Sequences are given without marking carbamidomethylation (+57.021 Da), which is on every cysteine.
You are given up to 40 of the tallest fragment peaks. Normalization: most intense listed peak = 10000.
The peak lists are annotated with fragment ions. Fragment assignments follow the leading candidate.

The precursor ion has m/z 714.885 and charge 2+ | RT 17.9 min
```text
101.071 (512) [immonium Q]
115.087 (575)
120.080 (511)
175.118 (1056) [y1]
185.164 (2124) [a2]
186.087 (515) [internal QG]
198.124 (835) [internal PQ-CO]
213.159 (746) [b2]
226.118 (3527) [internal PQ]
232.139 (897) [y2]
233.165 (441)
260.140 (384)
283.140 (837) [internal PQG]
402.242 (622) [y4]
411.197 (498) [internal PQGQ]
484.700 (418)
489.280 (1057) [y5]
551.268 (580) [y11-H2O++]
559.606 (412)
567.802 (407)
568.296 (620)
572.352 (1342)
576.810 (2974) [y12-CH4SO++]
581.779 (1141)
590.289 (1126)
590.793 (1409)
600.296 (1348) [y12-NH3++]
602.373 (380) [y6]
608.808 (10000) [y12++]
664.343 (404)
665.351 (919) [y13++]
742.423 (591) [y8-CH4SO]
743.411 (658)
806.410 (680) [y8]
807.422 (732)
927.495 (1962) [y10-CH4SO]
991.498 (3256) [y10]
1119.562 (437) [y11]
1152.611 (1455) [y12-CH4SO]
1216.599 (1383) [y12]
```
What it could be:
1) VLPQGQGM[+15.9949]LSGIGR (secure, 99%)
Molecular formula: C60H105N19O19S
Theoretical neutral mass: 1427.7555 Da
Share of listed intensity explained: 79%
Backbone bonds with an ion: 10 of 13
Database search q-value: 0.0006
Source protein: Nuclear pore complex protein Nup133 (XELAEV_18018579mg, A0A974DD84)
Organism: Xenopus laevis
Observed mass: 1427.755 Da
Residues the ladder does not order: G5-Q6, G7-M8, G11-I12

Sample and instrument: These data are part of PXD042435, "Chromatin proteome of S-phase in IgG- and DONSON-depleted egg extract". Material from Xenopus laevis was analysed. Digestion protease: trypsin. MS used: Orbitrap Fusion Lumos.